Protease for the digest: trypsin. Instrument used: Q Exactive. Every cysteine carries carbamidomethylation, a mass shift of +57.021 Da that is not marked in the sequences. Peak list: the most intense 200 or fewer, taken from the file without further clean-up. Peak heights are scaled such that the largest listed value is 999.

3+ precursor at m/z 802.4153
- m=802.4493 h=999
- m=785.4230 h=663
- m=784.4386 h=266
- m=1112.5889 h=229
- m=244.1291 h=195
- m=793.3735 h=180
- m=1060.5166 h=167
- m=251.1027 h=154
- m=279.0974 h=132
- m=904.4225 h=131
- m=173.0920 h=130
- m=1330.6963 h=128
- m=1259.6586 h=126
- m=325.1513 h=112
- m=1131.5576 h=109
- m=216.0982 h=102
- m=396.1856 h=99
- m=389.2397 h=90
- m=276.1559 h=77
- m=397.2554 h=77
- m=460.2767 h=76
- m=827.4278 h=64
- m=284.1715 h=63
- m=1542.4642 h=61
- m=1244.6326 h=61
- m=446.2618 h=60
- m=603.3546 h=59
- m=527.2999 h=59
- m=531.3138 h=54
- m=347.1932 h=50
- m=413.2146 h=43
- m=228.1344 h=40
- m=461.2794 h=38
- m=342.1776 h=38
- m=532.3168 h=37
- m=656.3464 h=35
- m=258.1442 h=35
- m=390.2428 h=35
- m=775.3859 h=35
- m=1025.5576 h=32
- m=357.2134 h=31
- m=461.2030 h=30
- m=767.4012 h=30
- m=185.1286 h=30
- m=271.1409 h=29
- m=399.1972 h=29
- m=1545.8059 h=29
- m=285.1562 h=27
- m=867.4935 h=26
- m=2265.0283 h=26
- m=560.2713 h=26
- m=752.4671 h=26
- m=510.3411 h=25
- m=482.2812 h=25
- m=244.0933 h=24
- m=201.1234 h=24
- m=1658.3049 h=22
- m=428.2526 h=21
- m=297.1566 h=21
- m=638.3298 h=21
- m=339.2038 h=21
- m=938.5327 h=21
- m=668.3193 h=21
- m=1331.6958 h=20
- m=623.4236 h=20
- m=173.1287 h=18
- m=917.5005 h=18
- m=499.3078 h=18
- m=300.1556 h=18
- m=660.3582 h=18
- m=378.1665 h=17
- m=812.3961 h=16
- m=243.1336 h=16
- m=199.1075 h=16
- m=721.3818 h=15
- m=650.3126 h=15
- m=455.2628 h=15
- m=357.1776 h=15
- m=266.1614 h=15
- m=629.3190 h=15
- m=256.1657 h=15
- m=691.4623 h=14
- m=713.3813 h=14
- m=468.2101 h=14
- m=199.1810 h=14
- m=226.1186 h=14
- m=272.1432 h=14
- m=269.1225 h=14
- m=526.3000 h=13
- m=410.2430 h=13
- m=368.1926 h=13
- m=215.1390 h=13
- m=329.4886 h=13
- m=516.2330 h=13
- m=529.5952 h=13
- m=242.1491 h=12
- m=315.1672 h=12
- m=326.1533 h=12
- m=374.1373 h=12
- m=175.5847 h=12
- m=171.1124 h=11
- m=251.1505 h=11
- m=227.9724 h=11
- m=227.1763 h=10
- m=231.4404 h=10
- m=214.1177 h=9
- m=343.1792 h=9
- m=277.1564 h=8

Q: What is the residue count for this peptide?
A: Peptide length = 22 residues.

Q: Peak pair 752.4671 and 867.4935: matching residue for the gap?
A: Gap 115.0264: aspartate (D), residue mass 115.0269.

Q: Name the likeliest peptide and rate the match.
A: TAALLNEFSQAFSSADEIILHK
Assignment confidence: 99%

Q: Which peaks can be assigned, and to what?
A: 1112.5889: y(10), 244.1291: b(3), 173.0920: b(2), 1330.6963: y(12), 1259.6586: y(11), 397.2554: y(3), 284.1715: y(2), 1025.5576: y(9), 357.2134: b(4), 867.4935: y(7), 752.4671: y(6), 510.3411: y(4), 339.2038: b(4)-H2O, 938.5327: y(8), 1331.6958: y(12) isotope, 623.4236: y(5), 357.1776: int(LNE), 266.1614: y(2)-H2O, 256.1657: int(AAL), 713.3813: b(7), 226.1186: b(3)-H2O
Likely co-fragmented peptide: DYVTVEGELGVLAGVEDDVVAEK, charge 3, m/z 802.74; its peaks: 276.1559: y(2), 279.0974: b(2), 347.1932: y(3), 378.1665: b(3), 446.2618: y(4), 660.3582: y(6), 775.3859: y(7), 904.4225: y(8), 1060.5166: y(10), 1131.5576: y(11), 1244.6326: y(12)